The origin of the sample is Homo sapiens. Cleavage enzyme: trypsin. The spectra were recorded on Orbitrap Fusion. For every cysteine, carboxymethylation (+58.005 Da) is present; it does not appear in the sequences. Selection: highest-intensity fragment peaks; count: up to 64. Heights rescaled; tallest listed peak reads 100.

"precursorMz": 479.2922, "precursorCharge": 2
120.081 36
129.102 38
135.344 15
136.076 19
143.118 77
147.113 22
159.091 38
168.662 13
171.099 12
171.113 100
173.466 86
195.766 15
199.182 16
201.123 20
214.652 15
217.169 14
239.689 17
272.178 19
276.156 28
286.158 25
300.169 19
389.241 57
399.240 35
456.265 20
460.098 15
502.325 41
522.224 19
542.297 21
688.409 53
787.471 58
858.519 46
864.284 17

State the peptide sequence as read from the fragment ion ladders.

The precursor appears at m/z 479.2922 with charge 2+; its neutral mass is 956.570 Da.

The y series is read from the C-terminus and starts from water plus a proton (19.018):
y1 147.113: +128.095 = K
y2 276.156: +129.043 = E
y3 389.241: +113.085 = L/I
y4 502.325: +113.084 = L/I
y5 688.409: +186.084 = W
y6 787.471: +99.062 = V
y7 858.519: +71.048 = A
What remains between the final y ion and the whole peptide (MH+)? 99.06 = V

b series, read from the N-terminus, beginning at a proton (1.007):
b2 171.113: +170.106 = tentatively A + V, or G + L/I, order unknown
b4 456.265: +285.152 = tentatively E + R, or V + W, order unknown

The match is the peptide VAVWILEK. Its calculated mass is 956.570 Da. The steps do not tell L from I, so the letters chosen there are not shown by the ladders.

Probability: 99%
Peak annotations: 129.102 is y1-H2O; 143.118 is a2; 147.113 is y1; 159.091 is imm W; 171.113 is b2; 272.178 is internal WI-CO; 276.156 is y2; 286.158 is internal VW; 300.169 is internal WI; 389.241 is y3; 399.240 is internal VWI; 456.265 is b4; 502.325 is y4; 542.297 is internal WILE; 688.409 is y5; 787.471 is y6; 858.519 is y7